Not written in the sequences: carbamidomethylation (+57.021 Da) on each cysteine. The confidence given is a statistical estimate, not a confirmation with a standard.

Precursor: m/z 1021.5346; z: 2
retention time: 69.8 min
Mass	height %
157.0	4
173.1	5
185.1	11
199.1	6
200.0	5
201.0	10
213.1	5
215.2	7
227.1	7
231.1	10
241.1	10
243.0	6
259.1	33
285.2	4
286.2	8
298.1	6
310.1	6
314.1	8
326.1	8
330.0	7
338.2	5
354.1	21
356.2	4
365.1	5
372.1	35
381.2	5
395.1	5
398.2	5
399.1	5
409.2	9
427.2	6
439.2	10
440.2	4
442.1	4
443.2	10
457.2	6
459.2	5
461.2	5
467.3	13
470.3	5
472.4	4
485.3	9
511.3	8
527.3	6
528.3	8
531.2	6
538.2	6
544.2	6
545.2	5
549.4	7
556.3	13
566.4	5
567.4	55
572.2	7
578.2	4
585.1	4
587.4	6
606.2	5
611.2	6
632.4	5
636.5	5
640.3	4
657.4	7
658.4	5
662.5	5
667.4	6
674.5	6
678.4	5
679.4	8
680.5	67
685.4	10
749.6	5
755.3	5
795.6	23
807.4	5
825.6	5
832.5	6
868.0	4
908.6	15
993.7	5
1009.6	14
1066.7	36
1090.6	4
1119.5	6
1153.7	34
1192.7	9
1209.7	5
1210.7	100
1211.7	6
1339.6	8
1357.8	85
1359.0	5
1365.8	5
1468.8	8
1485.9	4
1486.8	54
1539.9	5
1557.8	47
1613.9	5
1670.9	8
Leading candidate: EELLAEFGSGTLDLPALTR(+10) (99%)
Chemical formula: C84[13C]6H146N18[15N]4O31
Calculated monoisotopic mass: 2041.0607 Da
Explained intensity: 70%
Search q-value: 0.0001
Source protein: Epiplakin (EPPK1, P58107)
Species: Homo sapiens
Observed mass: 2041.055 Da
Fragment annotation:
| m/z | ion |
|---|---|
| 185.1 | y1 |
| 231.1 | a2 |
| 241.1 | b2-H2O |
| 259.1 | b2 |
| 286.2 | y2 |
| 354.1 | b3-H2O |
| 372.1 | b3 |
| 381.2 | y3-H2O |
| 457.2 | a4 |
| 467.3 | b4-H2O |
| 470.3 | y4 |
| 485.3 | b4 |
| 528.3 | a5 |
| 538.2 | b5-H2O |
| 549.4 | y5-H2O |
| 556.3 | b5 |
| 567.4 | y5 |
| 657.4 | a6 |
| 662.5 | y6-H2O |
| 667.4 | b6-H2O |
| 679.4 | y13^2 |
| 680.5 | y6 |
| 685.4 | b6 |
| 795.6 | y7 |
| 832.5 | b7 |
| 908.6 | y8 |
| 1009.6 | y9 |
| 1066.7 | y10 |
| 1153.7 | y11 |
| 1192.7 | y12-H2O |
| 1210.7 | y12 |
| 1211.7 | y12 iso1 |
| 1357.8 | y13 |
| 1359.0 | y13 iso1 |
| 1468.8 | y14-H2O |
| 1486.8 | y14 |
| 1539.9 | y15-H2O |
| 1557.8 | y15 |
| 1670.9 | y16 |

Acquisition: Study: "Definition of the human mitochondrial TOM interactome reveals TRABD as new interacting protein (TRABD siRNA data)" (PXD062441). Derived from Homo sapiens. Recorded for this sample: strain: HEK293 Flp-In T-REx; material: whole cell lysate; medium: SILAC DMEM high glucose with 10% dialyzed FBS; time: 72 h after siRNA transfection; silac mix: TRABD siRNA versus non-targeting siRNA. Enzyme: trypsin. Spectra were acquired by HCD fragmentation; the instrument was Orbitrap Ascend. Expect fragment mass errors of up to 0.5 m/z.